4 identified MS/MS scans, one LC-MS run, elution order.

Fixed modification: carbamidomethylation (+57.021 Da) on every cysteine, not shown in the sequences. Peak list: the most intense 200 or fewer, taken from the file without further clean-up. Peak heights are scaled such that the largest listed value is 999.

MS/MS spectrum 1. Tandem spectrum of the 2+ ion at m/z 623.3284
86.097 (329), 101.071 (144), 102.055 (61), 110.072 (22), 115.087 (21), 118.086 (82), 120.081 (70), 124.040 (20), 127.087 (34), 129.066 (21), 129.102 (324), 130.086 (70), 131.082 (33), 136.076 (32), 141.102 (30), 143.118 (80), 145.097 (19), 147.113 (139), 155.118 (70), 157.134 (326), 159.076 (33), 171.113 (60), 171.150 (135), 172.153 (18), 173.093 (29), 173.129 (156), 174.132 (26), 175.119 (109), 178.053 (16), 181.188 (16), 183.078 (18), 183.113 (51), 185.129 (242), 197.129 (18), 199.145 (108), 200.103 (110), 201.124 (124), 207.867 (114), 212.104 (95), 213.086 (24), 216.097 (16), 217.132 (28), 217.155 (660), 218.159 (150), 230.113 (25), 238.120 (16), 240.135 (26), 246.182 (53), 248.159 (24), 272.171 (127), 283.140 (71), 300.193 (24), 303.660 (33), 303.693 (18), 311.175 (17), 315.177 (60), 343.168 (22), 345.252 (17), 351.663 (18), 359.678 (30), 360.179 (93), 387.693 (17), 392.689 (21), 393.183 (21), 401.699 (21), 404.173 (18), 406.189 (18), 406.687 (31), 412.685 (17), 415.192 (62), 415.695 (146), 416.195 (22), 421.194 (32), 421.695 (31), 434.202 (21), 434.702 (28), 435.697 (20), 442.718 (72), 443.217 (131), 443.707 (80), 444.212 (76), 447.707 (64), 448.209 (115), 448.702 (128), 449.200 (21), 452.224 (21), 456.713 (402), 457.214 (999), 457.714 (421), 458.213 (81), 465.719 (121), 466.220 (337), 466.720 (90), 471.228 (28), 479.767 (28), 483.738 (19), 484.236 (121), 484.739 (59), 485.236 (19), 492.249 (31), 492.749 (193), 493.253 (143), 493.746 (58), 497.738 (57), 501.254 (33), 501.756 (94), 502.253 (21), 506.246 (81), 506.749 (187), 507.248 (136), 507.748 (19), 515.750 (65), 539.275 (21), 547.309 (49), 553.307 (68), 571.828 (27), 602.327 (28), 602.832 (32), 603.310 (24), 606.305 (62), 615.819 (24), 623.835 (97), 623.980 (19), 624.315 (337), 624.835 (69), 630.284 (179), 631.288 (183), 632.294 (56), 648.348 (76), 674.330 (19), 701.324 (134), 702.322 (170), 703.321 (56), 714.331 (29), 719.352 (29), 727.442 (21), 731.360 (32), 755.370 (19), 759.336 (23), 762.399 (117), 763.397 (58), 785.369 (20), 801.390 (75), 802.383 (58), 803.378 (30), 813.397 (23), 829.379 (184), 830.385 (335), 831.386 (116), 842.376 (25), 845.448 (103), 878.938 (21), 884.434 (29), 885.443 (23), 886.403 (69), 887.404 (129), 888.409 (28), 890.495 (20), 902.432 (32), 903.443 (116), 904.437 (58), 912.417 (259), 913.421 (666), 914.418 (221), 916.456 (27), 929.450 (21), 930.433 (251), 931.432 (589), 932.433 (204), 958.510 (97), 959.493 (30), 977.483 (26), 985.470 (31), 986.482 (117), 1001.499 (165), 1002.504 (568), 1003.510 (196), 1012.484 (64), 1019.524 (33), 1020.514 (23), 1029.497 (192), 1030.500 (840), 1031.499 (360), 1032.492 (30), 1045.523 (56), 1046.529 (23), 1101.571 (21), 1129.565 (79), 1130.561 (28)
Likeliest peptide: ASREGEAQTVVV
ID confidence: 99%
Alternatives: none close
Mods: none
Annotation:
* 217.16 = y2
* 456.71 = b9-H2O++
* 912.42 = b9-H2O
* 930.43 = b9
* 1029.50 = b10
* 829.38 = b8
* 630.28 = b6
* 1001.50 = a10
* 218.16 = y2 13C
* 101.07 = imm(Q)
* 701.32 = b7
* 465.72 = b9++
* 199.15 = y2-H2O
* 118.09 = y1
* 506.25 = b10-H2O++
* 801.39 = a8
* 415.19 = b8++
* 102.06 = imm(E)
* 315.18 = b3
* 159.08 = b2
* 131.08 = a2
* 902.43 = a9
* 406.19 = b8-H2O++

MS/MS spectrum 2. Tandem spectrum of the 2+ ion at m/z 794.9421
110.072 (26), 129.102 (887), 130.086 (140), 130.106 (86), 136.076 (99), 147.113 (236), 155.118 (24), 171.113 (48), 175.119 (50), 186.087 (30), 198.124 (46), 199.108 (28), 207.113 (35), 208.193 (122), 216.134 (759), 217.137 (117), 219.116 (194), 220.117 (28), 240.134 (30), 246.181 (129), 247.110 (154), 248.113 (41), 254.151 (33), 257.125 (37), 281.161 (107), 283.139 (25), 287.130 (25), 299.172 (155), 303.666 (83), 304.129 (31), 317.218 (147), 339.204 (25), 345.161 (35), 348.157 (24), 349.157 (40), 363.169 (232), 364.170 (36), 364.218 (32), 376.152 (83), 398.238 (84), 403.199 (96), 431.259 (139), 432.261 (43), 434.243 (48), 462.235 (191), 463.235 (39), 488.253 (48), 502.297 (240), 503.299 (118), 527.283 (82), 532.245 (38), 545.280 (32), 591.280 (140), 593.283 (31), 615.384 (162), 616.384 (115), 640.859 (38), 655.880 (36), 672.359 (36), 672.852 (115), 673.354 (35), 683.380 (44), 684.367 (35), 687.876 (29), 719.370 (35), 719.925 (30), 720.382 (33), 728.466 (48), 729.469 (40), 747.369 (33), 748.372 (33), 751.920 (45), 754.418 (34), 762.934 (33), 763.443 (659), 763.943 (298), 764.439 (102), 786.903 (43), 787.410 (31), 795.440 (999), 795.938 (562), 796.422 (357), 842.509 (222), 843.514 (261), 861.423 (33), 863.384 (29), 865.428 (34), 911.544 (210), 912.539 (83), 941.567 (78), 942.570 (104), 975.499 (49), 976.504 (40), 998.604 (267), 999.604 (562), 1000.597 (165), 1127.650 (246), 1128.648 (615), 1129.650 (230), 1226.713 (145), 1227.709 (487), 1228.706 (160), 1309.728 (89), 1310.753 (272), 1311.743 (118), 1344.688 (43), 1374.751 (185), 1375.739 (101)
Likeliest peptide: SKM[Oxidation]VEGVNILANAVK
ID confidence: 99%
Alternatives: none close
Mods: oxidation on M3
Annotation:
* 129.10 = y1-H2O
* 216.13 = b2
* 998.60 = y10
* 1127.65 = y11
* 502.30 = y5
* 147.11 = y1
* 363.17 = b3
* 842.51 = y8
* 462.24 = b4
* 615.38 = y6
* 299.17 = b3-CH4SO
* 317.22 = y3
* 1226.71 = y12
* 130.09 = y1-NH3
* 591.28 = b5
* 431.26 = y4
* 246.18 = y2
* 503.30 = y5 13C
* 217.14 = b2 13C
* 616.38 = y6 13C
* 130.11 = y1-H2O 13C
* 398.24 = b4-CH4SO
* 376.15 = internal M[Oxidation]VE
* 527.28 = b5-CH4SO
* 941.57 = y9
* 728.47 = y7
* 434.24 = a4
* 198.12 = b2-H2O
* 432.26 = y4 13C
* 729.47 = y7 13C
* 463.24 = b4 13C
* 257.13 = internal ANA
* 364.17 = b3 13C
* 672.36 = b13++
* 719.37 = a7
* 345.16 = b3-H2O
* 747.37 = b7
* 861.42 = b8
* 199.11 = b2-NH3

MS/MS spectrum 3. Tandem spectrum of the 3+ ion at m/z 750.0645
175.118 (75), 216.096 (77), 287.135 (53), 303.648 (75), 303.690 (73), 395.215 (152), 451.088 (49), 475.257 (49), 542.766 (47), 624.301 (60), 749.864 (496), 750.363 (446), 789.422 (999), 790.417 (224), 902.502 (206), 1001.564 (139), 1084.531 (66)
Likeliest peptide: TNAANVAKDQAYVIPFEQLR
ID confidence: 90%
Alternatives: none close
Mods: none
Annotation:
* 789.42 = y6
* 902.50 = y7
* 395.22 = y6++
* 1001.56 = y8
* 216.10 = b2
* 175.12 = y1
* 1084.53 = b11
* 624.30 = b12++
* 287.14 = b3
* 542.77 = b11++

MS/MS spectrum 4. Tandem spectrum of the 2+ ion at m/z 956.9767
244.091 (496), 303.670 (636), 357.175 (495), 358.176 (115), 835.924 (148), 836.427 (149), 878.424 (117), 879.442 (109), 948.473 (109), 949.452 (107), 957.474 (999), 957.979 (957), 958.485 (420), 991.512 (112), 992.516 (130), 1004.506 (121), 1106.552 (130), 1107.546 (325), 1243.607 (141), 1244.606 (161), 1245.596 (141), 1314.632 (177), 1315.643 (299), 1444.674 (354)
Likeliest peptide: NELLEAHDITETIGAMR
ID confidence: 90%
Alternatives: none close
Mods: none
Annotation:
* 244.09 = b2
* 357.18 = b3
* 1314.63 = y12
* 1244.61 = y11 13C
* 1243.61 = y11
* 992.52 = y9 13C
* 1106.55 = y10
* 878.42 = y8
* 358.18 = b3 13C
* 991.51 = y9
* 948.47 = precursor-NH3++

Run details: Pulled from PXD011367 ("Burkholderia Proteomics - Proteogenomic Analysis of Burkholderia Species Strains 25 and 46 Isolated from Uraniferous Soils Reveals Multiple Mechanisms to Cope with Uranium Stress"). Sampled organism(s): Burkholderia sp. H5.7(2011). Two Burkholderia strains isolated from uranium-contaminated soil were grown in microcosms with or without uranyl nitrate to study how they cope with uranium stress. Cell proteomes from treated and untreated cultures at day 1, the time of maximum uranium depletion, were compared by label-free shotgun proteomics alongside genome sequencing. Sample conditions: strain: SRS-46; genome: SAMN08567954; material: cells; treatment: uranyl nitrate; dose: 1000 µM uranium; time: 1 day; medium: 4 M medium with 0.04% yeast extract. Protease used: trypsin. The measurements were made on Q Exactive.